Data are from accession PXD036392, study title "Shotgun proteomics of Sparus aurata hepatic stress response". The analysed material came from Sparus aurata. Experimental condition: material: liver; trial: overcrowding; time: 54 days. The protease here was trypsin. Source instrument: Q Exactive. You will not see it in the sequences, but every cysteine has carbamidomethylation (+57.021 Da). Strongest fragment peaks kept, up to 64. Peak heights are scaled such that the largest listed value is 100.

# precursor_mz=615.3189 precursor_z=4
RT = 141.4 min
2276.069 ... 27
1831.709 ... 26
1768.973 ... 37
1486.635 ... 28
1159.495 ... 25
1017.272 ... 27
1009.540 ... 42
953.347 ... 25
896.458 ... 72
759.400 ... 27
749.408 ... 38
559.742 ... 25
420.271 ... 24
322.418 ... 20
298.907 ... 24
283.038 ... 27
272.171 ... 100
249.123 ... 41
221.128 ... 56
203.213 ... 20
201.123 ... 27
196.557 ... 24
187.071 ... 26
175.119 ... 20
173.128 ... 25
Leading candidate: TFLEGEGVESISSIIHSSLAEPR
Assignment confidence: high
Alternatives: none
PTMs: none
Theoretical neutral mass: 2457.2387 Da
Matched intensity: 52%
Protein match: Fatty acid synthase (FASN, A0A671VFH0)
Measured neutral mass: 2457.246 Da
Fragment matches:
2276.069 ... 27 [?]
1831.709 ... 26 [?]
1768.973 ... 37 [?]
1486.635 ... 28 [?]
1159.495 ... 25 [?]
1017.272 ... 27 [?]
1009.540 ... 42 [y9]
953.347 ... 25 [?]
896.458 ... 72 [y8]
759.400 ... 27 [y7]
749.408 ... 38 [?]
559.742 ... 25 [?]
420.271 ... 24 [?]
322.418 ... 20 [?]
298.907 ... 24 [?]
283.038 ... 27 [?]
272.171 ... 100 [y2]
249.123 ... 41 [b2]
221.128 ... 56 [a2]
203.213 ... 20 [?]
201.123 ... 27 [internal-SI]
196.557 ... 24 [?]
187.071 ... 26 [internal-EG]
175.119 ... 20 [y1]
173.128 ... 25 [internal-SI-CO]